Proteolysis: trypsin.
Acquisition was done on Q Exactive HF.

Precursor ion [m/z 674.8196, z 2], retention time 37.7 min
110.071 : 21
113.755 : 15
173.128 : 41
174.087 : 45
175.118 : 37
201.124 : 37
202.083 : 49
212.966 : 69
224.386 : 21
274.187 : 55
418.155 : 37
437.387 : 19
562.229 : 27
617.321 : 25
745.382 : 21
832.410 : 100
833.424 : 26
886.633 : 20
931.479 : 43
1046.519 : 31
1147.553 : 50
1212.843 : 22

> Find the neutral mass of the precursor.
1347.625 Da, calculated as (m/z − 1.00728) × 2.

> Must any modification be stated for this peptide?
Negative.

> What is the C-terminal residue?
Arginine, symbol R.

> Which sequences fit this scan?
NSTDVSQDLDVR, 99%

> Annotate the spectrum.
  174.087 a2
  175.118 y1
  202.083 b2
  274.187 y2
  418.155 b4
  617.321 y5
  745.382 y6
  832.410 y7
  931.479 y8
  1046.519 y9
  1147.553 y10